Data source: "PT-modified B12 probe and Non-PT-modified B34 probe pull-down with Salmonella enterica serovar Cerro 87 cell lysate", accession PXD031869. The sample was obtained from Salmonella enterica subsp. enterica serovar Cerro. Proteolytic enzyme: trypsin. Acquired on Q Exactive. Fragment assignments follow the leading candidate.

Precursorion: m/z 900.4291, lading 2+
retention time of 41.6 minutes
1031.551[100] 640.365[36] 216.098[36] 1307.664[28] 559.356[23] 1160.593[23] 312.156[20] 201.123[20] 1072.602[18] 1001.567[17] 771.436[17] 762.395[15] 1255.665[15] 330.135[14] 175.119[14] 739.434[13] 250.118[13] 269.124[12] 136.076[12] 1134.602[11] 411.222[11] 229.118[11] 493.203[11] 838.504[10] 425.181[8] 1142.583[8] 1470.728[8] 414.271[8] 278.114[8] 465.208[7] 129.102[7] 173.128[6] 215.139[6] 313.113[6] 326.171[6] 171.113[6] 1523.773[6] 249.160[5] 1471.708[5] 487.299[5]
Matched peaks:
175.119: y1 +R
559.356: y5
771.436: y7 +PD
1031.551: y9 +PY
1160.593: y10 +E
1307.664: y11 +F
1470.728: y12 +Y
216.098: b2 +SQ
493.203: b4 +NY
1142.583: y10-H2O
313.113: b3-NH3
465.208: a4
171.113: internal LG
215.139: internal TL
250.118: internal NY-CO
278.114: internal NY
425.181: internal NYF
136.076: imm. Y
Best hit: SQNYFEPYPDTLGLR
P(correct): 99%
Could also be: none close
Monoisotopic mass: 1798.8526 Da; Mass error: -5.0 ppm; Explained intensity: 55%; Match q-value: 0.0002; Protein match: DUF523 and DUF1722 domain-containing protein (A6E75_16835, A0A2T9QEE7)